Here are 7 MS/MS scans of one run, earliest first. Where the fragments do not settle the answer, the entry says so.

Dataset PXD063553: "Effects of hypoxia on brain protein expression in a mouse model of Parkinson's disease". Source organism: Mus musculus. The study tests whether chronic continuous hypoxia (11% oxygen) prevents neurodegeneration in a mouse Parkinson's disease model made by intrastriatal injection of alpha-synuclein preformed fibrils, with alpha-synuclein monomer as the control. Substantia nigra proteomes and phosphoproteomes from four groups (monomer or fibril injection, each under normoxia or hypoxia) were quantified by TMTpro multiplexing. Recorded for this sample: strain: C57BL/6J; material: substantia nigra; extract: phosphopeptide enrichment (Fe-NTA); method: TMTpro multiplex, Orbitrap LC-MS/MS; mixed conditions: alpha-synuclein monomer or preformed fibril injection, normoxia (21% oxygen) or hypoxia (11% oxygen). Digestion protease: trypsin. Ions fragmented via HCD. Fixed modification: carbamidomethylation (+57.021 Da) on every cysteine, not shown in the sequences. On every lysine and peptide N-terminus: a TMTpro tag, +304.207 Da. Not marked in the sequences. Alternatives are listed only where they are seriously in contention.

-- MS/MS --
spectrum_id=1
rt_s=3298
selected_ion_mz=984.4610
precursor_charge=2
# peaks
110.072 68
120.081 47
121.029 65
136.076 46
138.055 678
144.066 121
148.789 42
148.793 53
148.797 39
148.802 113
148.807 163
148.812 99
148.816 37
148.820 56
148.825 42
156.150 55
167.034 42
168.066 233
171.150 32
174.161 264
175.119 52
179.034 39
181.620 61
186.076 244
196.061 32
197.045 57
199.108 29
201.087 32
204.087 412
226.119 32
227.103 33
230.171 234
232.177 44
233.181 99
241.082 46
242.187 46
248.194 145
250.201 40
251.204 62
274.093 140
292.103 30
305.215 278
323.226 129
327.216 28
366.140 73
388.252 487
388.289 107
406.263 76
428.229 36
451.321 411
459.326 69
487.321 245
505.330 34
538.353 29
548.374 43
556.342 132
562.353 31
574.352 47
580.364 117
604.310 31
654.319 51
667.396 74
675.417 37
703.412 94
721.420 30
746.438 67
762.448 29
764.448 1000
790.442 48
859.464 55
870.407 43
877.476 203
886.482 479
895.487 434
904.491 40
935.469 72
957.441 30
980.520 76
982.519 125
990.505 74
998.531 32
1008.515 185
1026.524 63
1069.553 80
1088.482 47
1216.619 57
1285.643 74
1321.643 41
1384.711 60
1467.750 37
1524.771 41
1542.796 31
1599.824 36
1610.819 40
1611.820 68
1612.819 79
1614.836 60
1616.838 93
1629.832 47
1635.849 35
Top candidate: T(+79.97)VS(+79.97)FSSMPSEK
Confidence in the match: probable, 85%
Alternatives: T(+79.97)VSFS(+79.97)SMPSEK - outside chance, 10%
The fragments leave the site open.
Modified residues: phosphorylation on T1 and phosphorylation on S3 | Chemical formula: C67[13C]14H134N14[15N]4O31P2S | Monoisotopic mass: 1966.9009 Da | Precursor error: +3.3 ppm | Species: Mus musculus | Precursor neutral mass: 1966.907 Da | Stretches of unproven order: T1-S3
Assigned peaks (top candidate):
120.08 F immonium
305.22 intact tag
451.32 y1
487.32 b2-H3PO4
562.35 y2-H2O
580.36 y2
654.32 b3-H3PO4
667.40 y3
746.44 y4-H2O
764.45 y4
877.48 y5-H2O
895.49 y5
935.47 precursor-H3PO4 2+
982.52 y6
1069.55 y7
1216.62 y8
1285.64 y9-H3PO4
1384.71 y10-H3PO4

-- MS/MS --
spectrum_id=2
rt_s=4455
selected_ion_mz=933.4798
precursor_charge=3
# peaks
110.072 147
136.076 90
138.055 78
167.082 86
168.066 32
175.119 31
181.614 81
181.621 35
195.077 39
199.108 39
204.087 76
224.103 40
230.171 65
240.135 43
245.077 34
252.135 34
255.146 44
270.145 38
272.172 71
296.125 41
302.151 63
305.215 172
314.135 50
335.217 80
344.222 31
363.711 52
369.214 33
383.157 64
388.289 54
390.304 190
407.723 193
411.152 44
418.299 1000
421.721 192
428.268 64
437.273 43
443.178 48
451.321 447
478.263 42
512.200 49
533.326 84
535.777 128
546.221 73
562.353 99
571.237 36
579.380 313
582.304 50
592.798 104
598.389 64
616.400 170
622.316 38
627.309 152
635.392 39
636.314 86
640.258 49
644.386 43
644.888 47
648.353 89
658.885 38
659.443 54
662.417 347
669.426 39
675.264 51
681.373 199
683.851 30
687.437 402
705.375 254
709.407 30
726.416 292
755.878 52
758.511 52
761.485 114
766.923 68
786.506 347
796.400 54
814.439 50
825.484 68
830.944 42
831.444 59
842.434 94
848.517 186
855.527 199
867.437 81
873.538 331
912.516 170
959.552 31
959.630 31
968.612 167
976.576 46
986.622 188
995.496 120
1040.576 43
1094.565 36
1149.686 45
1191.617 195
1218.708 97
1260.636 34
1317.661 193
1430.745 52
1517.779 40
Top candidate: LPTAVSLYS(+79.97)PTDEQSVM(+15.99)QK
Confidence in the match: probable, 95%
Alternatives: LPTAVSLYSPT(+79.97)DEQSVM(+15.99)QK - outside chance, 5%
The fragments leave the site open.
Modified residues: phosphorylation on S9 and oxidation on M17 | Chemical formula: C107[13C]14H199N24[15N]4O42PS | Monoisotopic mass: 2797.4106 Da | Precursor error: +2.5 ppm | Species: Mus musculus | Precursor neutral mass: 2797.418 Da | Stretches of unproven order: P2-T3, S9-E13
Assigned peaks (top candidate):
136.08 Y immonium
199.11 internal PT
245.08 internal DE
252.14 internal PTA-H2O
270.15 internal PTA
296.13 internal PTD-H2O
305.22 intact tag
314.14 internal PTD
363.71 y3 2+
369.21 internal PTAV
390.30 a1
418.30 b1
443.18 internal PTDE
451.32 y1
562.35 y2-NH3
571.24 internal PTDEQ
579.38 y2
598.39 b3-H2O
616.40 b3
659.44 a4
662.42 y3-CH4SO
669.43 b4-H2O
687.44 b4
726.42 y3
758.51 a5
761.49 y4-CH4SO
786.51 b5
825.48 y4
848.52 y5-CH4SO
855.53 b6-H2O
873.54 b6
912.52 y5
968.61 b7-H2O
976.58 y6-CH4SO
986.62 b7
1040.58 y6
1149.69 b8
1218.71 b9-H3PO4

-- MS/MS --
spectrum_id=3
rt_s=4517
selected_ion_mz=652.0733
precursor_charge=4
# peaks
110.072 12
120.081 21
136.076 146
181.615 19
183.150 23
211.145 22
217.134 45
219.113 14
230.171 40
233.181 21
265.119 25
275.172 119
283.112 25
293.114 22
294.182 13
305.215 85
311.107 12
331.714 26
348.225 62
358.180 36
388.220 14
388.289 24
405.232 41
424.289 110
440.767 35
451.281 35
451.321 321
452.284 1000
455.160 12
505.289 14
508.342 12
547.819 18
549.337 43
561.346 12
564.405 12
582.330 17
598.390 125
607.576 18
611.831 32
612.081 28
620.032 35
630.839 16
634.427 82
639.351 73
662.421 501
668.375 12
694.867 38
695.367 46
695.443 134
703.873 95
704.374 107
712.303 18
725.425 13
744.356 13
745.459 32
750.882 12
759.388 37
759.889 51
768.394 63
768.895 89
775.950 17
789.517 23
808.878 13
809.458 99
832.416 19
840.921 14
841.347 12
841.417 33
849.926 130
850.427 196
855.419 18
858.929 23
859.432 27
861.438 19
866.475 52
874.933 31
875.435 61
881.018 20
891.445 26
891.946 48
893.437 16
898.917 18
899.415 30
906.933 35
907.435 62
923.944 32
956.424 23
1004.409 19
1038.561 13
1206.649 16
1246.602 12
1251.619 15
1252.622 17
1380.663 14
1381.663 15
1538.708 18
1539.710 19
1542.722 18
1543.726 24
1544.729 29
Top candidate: FPLM(+15.99)YEENS(+79.97)RENPFK
Confidence in the match: secure, 99%
Modified residues: oxidation on M4 and phosphorylation on S9 | Chemical formula: C102[13C]14H176N23[15N]4O36PS | Monoisotopic mass: 2604.2581 Da | Precursor error: +2.3 ppm | Species: Mus musculus | Precursor neutral mass: 2604.264 Da | Stretches of unproven order: Y5-S9, R10-N12
Assigned peaks:
120.08 F immonium
136.08 Y immonium
183.15 internal PL-CO
211.15 internal PL
265.12 internal YE-CO
283.11 internal M(+15.99)Y-CO
293.11 internal YE
305.22 intact tag
311.11 internal M(+15.99)Y
348.23 y3 2+
358.18 internal PLM(+15.99)
424.29 a1
451.32 y1
452.28 b1
547.82 y6 2+
549.34 b2
582.33 y7-H3PO4 2+
598.39 y2
634.43 a3
639.35 y8-H3PO4 2+
662.42 b3
695.44 y3
703.87 y9-H3PO4 2+
704.37 y9-H3PO4 2+ M+1
745.46 b4-CH4SO
768.39 y10-H3PO4 2+
768.90 y10-H3PO4 2+ M+1
809.46 b4
898.92 y11 2+
899.42 y11 2+ M+1
906.93 b12-H3PO4 2+
907.44 b12-H3PO4 2+ M+1

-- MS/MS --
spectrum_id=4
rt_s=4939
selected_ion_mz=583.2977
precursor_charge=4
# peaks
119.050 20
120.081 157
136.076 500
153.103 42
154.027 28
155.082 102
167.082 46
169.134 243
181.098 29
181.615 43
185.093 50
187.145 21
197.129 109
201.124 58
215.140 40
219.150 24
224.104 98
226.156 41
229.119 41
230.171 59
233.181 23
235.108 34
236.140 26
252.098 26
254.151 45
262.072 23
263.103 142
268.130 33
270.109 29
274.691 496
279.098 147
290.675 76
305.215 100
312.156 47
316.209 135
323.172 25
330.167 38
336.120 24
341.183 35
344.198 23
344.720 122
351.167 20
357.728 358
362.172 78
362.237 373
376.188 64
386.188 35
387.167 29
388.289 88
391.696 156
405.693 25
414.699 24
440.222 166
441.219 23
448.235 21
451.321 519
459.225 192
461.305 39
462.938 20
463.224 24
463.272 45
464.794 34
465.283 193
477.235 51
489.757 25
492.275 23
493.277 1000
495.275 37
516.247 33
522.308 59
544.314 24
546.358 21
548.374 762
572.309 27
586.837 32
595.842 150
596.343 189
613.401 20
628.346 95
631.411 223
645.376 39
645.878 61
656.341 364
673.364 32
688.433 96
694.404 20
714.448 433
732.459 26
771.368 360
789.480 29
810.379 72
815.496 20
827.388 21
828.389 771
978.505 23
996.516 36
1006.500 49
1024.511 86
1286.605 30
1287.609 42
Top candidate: GMYDGPVFDLTTT(+79.97)PK
Confidence in the match: secure, 98%
Modified residues: phosphorylation on T13 | Chemical formula: C90[13C]14H163N18[15N]4O33PS | Monoisotopic mass: 2329.1562 Da | Precursor error: +2.3 ppm | Species: Mus musculus | Precursor neutral mass: 2329.162 Da | Stretches of unproven order: P6-V7, F8-D9, L10-T13
Assigned peaks:
120.08 F immonium
136.08 Y immonium
155.08 internal GP
169.13 internal PV-CO
187.15 internal LT-CO
197.13 internal PV
201.12 internal DL-CO
215.14 internal LT
229.12 internal DL
235.11 internal FD-CO
254.15 internal GPV
263.10 internal FD
270.11 internal DGP
274.69 y2 2+
279.10 internal YD
305.22 intact tag
312.16 internal DLT-H2O
316.21 y3-H3PO4 2+
330.17 internal DLT
336.12 internal YDG
344.20 internal PVF
362.17 internal VFD
362.24 b1
376.19 internal FDL
451.32 y1
459.23 internal PVFD
465.28 a2
477.24 internal FDLT
493.28 b2
548.37 y2
572.31 internal PVFDL
628.35 a3
631.41 y3-H3PO4
656.34 b3
732.46 y4-H3PO4
771.37 b4
810.38 b5-H2O
828.39 b5
996.52 a7
1006.50 b7-H2O
1024.51 b7
1286.61 b9
1287.61 b9 M+1

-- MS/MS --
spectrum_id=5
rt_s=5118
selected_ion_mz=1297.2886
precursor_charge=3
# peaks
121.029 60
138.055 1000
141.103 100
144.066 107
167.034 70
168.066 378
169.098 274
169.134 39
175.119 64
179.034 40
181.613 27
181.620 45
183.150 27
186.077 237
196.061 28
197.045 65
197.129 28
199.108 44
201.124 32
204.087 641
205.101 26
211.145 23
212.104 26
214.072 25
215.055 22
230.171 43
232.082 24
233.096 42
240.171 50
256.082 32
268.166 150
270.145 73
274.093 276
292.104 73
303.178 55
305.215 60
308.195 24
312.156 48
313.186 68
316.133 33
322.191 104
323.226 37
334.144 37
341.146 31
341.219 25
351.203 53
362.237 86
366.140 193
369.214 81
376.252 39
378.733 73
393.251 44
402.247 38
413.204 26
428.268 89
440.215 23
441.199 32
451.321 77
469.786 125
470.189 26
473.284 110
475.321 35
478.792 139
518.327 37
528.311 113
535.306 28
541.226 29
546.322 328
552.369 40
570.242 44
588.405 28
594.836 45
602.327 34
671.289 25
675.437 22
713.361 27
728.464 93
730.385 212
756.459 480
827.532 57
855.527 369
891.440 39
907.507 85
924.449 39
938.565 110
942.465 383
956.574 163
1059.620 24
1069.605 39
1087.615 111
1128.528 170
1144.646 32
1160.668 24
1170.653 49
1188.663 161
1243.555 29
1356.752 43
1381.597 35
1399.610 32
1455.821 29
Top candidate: GPSPLVTMTPAVPAVTPVDEESS(+79.97)DGEPDQEAVQR
Confidence in the match: uncertain, 45%
Alternatives: GPSPLVTMTPAVPAVTPVDEES(+79.97)SDGEPDQEAVQR - uncertain, 40%; GPSPLVTMTPAVPAVT(+79.97)PVDEESSDGEPDQEAVQR - outside chance, 15%
The fragments leave the site open.
Species: Mus musculus | Precursor neutral mass: 3888.844 Da
Assigned peaks (top candidate):
175.12 y1
268.17 internal PAV
270.15 internal TPA
303.18 y2
305.22 intact tag
312.16 internal PVD
316.13 internal TMT-H2O
334.14 internal TMT
341.15 internal PDQ
362.24 b1
369.21 internal TPAV
402.25 y3
413.20 internal TPVD
441.20 internal PVDE
470.19 internal EPDQ
473.28 y4
518.33 a3
528.31 b3-H2O
541.23 internal PDQEA
546.32 b3
570.24 internal PVDEE
602.33 y5
713.36 y6-NH3
728.46 a5
730.39 y6
756.46 b5
827.53 a6
855.53 b6
924.45 y8-H2O
938.57 b7-H2O
942.47 y8
956.57 b7
1059.62 a8
1069.61 b8-H2O
1087.62 b8
1128.53 y10
1160.67 a9
1170.65 b9-H2O
1188.66 b9
1243.56 y11
1356.75 b11
1399.61 y13-H3PO4
1455.82 b12

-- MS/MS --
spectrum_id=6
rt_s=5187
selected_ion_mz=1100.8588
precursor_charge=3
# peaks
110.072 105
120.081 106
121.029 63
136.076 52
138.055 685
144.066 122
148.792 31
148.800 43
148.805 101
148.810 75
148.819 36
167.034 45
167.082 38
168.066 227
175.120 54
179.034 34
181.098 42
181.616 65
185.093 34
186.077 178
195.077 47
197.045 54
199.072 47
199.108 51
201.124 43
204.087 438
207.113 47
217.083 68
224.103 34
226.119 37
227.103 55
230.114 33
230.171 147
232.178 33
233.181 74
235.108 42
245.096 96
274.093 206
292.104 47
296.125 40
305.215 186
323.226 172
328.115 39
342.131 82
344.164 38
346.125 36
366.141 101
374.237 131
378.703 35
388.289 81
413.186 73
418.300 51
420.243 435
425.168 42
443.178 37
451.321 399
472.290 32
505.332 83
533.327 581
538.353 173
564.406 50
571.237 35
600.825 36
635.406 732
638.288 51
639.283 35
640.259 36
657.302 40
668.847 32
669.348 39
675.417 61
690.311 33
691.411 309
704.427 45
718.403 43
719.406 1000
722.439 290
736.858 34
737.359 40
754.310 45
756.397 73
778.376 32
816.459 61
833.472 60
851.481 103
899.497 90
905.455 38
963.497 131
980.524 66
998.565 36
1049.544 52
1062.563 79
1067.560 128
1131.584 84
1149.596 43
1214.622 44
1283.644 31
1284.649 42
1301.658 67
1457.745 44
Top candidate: DLWPM(+15.99)VS(+79.97)PEDTQSLSFSEESPSK
Confidence in the match: uncertain, 55%
Alternatives: DLWPM(+15.99)VSPEDTQS(+79.97)LSFSEESPSK - outside chance, 25%; DLWPM(+15.99)VSPEDT(+79.97)QSLSFSEESPSK - outside chance, 15%
The fragments leave the site open.
Species: Mus musculus | Precursor neutral mass: 3299.555 Da
Assigned peaks (top candidate):
120.08 F immonium
167.08 internal SP-H2O
185.09 internal SP
199.07 internal DT-H2O
199.11 internal PE-CO
201.12 internal SL
207.11 internal SF-CO
217.08 internal DT
227.10 internal PE
230.11 internal TQ
235.11 internal SF
245.10 internal PM(+15.99)
305.22 intact tag
328.12 internal EDT-H2O
342.13 internal PED
344.16 internal PM(+15.99)V
346.13 internal EDT
420.24 b1
443.18 internal PEDT
451.32 y1
505.33 a2
533.33 b2
538.35 y2
571.24 internal PEDTQ
635.41 y3
691.41 a3
704.43 y4-H2O
719.41 b3
722.44 y4
816.46 b4
833.47 y5-H2O
851.48 y5
899.50 b5-CH4SO
963.50 b5
980.52 y6
998.57 b6-CH4SO
1049.54 y7-H2O
1062.56 b6
1067.56 y7
1131.58 b7-H3PO4
1214.62 y8
1283.64 y9-H2O
1284.65 y9-H2O M+1
1301.66 y9

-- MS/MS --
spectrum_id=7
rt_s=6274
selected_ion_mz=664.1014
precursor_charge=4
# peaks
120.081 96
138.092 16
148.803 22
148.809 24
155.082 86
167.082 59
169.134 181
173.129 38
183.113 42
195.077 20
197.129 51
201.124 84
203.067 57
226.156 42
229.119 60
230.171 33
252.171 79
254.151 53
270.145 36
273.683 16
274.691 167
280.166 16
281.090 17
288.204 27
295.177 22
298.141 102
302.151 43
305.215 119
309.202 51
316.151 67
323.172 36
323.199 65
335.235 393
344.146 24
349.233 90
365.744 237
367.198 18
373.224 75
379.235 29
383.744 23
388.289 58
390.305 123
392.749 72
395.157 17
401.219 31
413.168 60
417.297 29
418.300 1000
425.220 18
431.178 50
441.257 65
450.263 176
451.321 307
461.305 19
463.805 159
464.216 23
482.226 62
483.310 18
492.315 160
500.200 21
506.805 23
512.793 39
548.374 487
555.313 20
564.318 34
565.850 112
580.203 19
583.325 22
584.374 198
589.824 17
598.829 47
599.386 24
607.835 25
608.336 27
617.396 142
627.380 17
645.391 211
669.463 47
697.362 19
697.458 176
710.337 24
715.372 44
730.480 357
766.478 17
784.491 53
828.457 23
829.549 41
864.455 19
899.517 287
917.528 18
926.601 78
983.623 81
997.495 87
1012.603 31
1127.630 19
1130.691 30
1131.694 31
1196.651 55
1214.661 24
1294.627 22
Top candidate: LPS(+79.97)ISDLDSIFGPVLS(+79.97)PK
Confidence in the match: secure, 99%
Modified residues: phosphorylation on S3 and phosphorylation on S16 | Chemical formula: C103[13C]14H193N21[15N]4O39P2 | Monoisotopic mass: 2652.3714 Da | Precursor error: +1.9 ppm | Species: Mus musculus | Precursor neutral mass: 2652.376 Da | Stretches of unproven order: P2-D6, L7-G12, P13-V14
Assigned peaks:
120.08 F immonium
155.08 internal GP
169.13 internal PV-CO
173.13 internal IS-CO
183.11 internal IS-H2O
197.13 internal PV
201.12 internal IS
203.07 internal SD
229.12 internal DL
254.15 internal GPV
274.69 y2 2+
281.09 internal S(+79.97)I
298.14 internal ISD-H2O
302.15 internal FGP
305.22 intact tag
309.20 y3-H3PO4 2+
316.15 internal ISD
344.15 internal DLD
365.74 y4-H3PO4 2+
390.31 a1
401.22 internal FGPV
418.30 b1
431.18 internal SDLD
451.32 y1
463.81 y6-H3PO4 2+
492.32 y7-H3PO4 2+
512.79 y6 2+
548.37 y2
565.85 y8-H3PO4 2+
580.20 internal PS(+79.97)ISD
584.37 b3-H3PO4
617.40 y3-H3PO4
697.36 y3-H2O
697.46 b4-H3PO4
715.37 y3
730.48 y4-H3PO4
784.49 b5-H3PO4
828.46 y4
829.55 y5-H3PO4
864.46 b5-H2O
899.52 b6-H3PO4
926.60 y6-H3PO4
983.62 y7-H3PO4
997.50 b6
1012.60 b7-H3PO4
1127.63 b8-H3PO4
1130.69 y8-H3PO4
1131.69 y8-H3PO4 M+1
1214.66 b9-H3PO4
1294.63 b9-H2O